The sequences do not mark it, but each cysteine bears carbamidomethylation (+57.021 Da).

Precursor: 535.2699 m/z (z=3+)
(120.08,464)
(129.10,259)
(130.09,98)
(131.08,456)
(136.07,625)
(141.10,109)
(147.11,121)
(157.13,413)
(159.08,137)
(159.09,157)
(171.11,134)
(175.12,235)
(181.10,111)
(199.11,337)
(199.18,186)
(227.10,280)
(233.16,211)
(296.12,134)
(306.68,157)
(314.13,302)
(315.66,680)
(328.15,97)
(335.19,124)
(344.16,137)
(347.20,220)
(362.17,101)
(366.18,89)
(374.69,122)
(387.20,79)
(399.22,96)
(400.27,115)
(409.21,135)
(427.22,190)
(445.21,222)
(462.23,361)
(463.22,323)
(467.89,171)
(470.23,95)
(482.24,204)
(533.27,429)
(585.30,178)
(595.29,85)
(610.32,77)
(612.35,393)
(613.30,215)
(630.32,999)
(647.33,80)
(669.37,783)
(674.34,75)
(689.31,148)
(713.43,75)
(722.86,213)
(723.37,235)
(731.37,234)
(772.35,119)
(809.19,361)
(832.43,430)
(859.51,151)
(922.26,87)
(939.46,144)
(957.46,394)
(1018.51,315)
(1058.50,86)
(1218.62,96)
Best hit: ALPTYTPETPADATR, 0.99
Modifications: none
Elemental formula: C70H110N18O25
Monoisotopic mass: 1602.7890 Da
Precursor error: -0.7 ppm
Explained intensity: 39%
Protein's organism: Pisum sativum
Residues the ladder does not order: A1-Y5, P7-E8, A13-T14
Fragment matches: 136.07 -> immonium Y | 157.13 -> a2 | 175.12 -> y1 | 315.66 -> y6^2 | 328.15 -> internal TPE | 344.16 -> internal PTY-H2O | 347.20 -> y3 | 362.17 -> internal PTY | 366.18 -> y7^2 | 462.23 -> y4 | 463.22 -> internal PTYT | 470.23 -> y9-H2O^2 | 533.27 -> y5 | 630.32 -> y6 | 689.31 -> internal PTYTPE | 731.37 -> y7 | 939.46 -> y9-H2O | 957.46 -> y9 | 1058.50 -> y10
Apparently also in the isolation window: SAPESIWYGPDRPK (3+), giving 147.11 -> y1 | 159.08 -> b2 | 400.27 -> y3 | 612.35 -> y5 | 669.37 -> y6 | 832.43 -> y7 | 1018.51 -> y8

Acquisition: Sample from Lathyrus oleraceus. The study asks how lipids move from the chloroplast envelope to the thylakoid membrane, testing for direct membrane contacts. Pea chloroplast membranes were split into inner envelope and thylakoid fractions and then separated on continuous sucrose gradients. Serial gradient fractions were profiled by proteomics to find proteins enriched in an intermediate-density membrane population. The sample: material: chloroplast membrane fraction; extract: sucrose gradient membrane fraction, in-gel tryptic digest. Digestion protease: trypsin. Analysis was carried out on Orbitrap Eclipse.